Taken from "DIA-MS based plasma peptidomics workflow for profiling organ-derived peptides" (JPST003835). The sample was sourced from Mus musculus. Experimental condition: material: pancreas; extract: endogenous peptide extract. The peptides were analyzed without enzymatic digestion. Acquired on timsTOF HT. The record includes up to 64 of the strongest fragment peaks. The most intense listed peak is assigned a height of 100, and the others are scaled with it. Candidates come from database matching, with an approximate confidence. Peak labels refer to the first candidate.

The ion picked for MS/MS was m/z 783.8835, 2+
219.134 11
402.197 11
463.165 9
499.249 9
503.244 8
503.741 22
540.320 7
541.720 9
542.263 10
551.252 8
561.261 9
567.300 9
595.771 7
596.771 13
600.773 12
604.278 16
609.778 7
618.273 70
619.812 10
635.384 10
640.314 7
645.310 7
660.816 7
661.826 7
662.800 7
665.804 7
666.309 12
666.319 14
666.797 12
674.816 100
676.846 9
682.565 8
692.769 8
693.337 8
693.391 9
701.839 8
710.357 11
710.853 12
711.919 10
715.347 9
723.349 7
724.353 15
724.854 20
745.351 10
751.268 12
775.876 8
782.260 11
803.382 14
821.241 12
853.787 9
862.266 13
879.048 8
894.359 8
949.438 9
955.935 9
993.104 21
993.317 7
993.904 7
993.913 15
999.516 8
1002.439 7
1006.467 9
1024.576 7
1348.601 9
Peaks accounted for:
219.134 → y2
715.347 → b9
949.438 → b11
1006.467 → b12
503.741 → b12²⁺
561.261 → b13²⁺
618.273 → b14²⁺
1348.601 → b15
674.816 → b15²⁺
724.353 → b16²⁺
640.314 → b8-H2O
665.804 → b15-H2O²⁺
666.309 → b15-NH3²⁺
724.854 → b16²⁺ M+1
Best candidate: RSVGGSGGGSFGDNLVT (confidence 0.90)
Formula: C64H103N21O25
Calculated mass: 1565.7434 Da
Mass error: +5.8 ppm
Share of listed intensity explained: 39%
Order not shown by the fragments: R1-G9, S10-F11